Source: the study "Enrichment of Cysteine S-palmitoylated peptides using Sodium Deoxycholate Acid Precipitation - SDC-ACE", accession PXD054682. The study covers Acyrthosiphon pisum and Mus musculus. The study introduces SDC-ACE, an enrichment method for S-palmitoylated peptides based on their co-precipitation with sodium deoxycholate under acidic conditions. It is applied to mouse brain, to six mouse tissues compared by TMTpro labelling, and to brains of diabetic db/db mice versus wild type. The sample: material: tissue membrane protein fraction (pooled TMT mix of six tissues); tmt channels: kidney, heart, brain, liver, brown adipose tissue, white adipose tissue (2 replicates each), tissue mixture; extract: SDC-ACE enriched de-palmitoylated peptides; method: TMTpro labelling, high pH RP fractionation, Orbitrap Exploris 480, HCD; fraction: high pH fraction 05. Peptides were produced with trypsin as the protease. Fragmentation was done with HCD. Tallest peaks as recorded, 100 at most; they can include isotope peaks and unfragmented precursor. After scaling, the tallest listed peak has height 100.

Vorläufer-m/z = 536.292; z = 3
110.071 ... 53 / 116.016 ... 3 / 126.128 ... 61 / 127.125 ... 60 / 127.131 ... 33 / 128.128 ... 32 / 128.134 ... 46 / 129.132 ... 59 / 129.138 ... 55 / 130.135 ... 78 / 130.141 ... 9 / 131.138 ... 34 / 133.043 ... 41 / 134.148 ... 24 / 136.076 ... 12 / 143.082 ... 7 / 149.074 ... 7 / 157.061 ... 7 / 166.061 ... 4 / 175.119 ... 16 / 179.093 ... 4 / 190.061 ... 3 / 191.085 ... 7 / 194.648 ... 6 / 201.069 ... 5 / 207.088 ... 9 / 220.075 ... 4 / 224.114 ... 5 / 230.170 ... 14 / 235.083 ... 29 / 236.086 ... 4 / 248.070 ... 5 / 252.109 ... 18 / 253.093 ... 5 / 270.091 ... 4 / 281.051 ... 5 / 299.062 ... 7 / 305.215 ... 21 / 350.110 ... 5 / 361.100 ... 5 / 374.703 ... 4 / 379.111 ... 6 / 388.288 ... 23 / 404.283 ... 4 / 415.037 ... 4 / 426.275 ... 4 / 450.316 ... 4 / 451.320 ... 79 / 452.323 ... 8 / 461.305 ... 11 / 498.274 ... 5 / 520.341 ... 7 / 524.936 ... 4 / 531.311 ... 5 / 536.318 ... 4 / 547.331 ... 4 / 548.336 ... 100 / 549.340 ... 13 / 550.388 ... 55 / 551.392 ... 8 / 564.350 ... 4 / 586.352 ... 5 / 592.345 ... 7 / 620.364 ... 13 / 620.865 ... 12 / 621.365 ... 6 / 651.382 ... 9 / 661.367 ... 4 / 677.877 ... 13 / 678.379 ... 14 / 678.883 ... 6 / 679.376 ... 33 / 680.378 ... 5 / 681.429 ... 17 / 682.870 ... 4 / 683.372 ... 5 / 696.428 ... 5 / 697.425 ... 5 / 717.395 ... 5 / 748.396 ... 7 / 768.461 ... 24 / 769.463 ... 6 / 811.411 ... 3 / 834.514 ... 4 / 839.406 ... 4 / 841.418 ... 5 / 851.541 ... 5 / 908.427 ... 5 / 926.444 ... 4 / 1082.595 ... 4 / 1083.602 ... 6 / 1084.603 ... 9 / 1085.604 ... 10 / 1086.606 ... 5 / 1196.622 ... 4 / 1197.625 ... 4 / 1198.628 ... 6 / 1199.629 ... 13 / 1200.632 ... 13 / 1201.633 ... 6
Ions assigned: 451.320 [y1 +K[TMTpro]]; 550.388 [y2 +V]; 681.429 [y3 +M]; 768.461 [y4 +S]; 548.336 [b2 +DK[TMTpro]]; 679.376 [b3 +M]; 839.406 [b4 +C[Carbamidomethyl]]; 926.444 [b5 +S]; 531.311 [b2-NH3]; 661.367 [b3-H2O]; 908.427 [b5-H2O]; 520.341 [a2]; 651.382 [a3]; 811.411 [a4]; 361.100 [int. MC[Carbamidomethyl]S-H2O]; 379.111 [int. MC[Carbamidomethyl]S]; 133.043 [imm C(cam)]; 305.215 [tag ion]; 126.128 [tag reporter]; 127.125 [tag reporter]; 127.131 [tag reporter]; 128.128 [tag reporter]; 128.134 [tag reporter]; 129.132 [tag reporter]; 129.138 [tag reporter]; 130.135 [tag reporter]; 130.141 [tag reporter]; 131.138 [tag reporter]; 134.148 [tag reporter]; 452.323 [y1 isotope]; 549.340 [b2 isotope]; 551.392 [y2 isotope]; 680.378 [b3 isotope]; 769.463 [y4 isotope]
Best match: DK[TMTpro]MC[Carbamidomethyl]SMVK[TMTpro]
Probability: 99%
Mods: a TMTpro tag on K2, carbamidomethylation on C4 and a TMTpro tag on K8
Chemical formula: C55[13C]14H121N13[15N]4O19S3
Matched intensity: 65%
Backbone bonds with an ion: 6 of 7
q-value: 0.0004